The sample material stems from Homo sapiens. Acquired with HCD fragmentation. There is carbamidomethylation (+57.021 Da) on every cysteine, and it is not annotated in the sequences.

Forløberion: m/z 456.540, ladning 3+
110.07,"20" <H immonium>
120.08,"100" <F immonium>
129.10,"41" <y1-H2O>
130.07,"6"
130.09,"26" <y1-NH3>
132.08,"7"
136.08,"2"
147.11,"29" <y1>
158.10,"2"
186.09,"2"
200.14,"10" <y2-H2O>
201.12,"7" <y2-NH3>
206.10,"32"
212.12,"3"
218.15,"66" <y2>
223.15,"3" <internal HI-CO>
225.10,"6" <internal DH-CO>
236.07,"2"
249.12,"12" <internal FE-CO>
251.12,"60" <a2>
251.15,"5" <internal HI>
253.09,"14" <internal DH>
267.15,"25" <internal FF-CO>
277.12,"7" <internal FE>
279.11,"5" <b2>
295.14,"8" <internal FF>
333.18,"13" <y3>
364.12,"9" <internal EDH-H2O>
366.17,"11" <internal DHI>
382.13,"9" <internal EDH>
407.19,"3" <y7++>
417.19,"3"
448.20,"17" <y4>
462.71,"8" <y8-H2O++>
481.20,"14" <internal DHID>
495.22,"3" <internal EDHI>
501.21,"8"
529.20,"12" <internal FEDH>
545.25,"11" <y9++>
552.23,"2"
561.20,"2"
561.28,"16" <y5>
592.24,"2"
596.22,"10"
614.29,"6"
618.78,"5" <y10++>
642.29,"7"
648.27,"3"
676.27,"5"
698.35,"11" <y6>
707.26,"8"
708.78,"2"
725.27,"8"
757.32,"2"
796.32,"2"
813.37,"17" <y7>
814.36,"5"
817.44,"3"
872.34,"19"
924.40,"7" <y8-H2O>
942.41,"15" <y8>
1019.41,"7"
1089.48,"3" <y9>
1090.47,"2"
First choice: MFFEDHIDDAK - 90%
Mods: none | Monoisotopic mass: 1366.5864 Da